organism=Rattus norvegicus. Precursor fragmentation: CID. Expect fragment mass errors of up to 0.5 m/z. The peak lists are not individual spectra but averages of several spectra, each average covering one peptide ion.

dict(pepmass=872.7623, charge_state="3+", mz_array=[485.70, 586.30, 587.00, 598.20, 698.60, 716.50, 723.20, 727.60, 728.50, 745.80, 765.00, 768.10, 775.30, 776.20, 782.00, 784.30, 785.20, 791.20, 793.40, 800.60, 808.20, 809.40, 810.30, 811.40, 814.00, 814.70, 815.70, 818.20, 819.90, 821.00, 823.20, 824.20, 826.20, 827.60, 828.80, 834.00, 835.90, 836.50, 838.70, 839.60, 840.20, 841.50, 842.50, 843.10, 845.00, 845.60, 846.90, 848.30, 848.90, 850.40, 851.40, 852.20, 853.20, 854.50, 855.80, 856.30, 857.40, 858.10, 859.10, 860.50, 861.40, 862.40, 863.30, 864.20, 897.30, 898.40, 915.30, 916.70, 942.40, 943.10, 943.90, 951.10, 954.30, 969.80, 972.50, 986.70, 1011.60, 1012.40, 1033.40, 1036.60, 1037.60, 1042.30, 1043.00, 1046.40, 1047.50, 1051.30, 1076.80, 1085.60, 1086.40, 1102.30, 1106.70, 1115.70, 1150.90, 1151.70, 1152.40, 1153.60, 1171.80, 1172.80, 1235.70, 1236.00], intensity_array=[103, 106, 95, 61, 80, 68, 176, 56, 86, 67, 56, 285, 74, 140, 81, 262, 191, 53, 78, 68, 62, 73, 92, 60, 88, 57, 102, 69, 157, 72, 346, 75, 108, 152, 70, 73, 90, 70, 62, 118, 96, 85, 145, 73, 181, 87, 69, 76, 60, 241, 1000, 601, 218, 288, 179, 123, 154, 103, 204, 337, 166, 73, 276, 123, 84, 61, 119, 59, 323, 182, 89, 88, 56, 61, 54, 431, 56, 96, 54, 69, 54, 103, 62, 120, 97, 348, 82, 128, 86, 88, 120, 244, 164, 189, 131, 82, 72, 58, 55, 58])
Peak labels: y17^2+ at 851.40 | y20^2+ at 986.70 | y21^2+ at 1051.30 | y16^2+ at 823.20 | y22^2+ at 1115.70 | b9 at 915.30 | b22^2+ at 1102.30 | y19^2+ at 951.10 | b9-18 at 897.30 | b16-18^2+ or y23^3+ at 782.00 | y7 at 793.40 | y10 at 1036.60 | b7 at 716.50 | b25^2+ at 1235.70 | b10 at 972.50
Possible sequences:
#1 TGDLEEAQAGPGSMVHSGVHIEGPLK (99%)
Mods: none; Formula: C111H178N32O39S; Theoretical neutral mass: 2615.2650 Da; Intensity explained: 24%; Backbone bonds with an ion: 10 of 25; Order not shown by the fragments: T1-L4, Q8-A9, P11-H16, S17-V19, H20-E22, G23-L25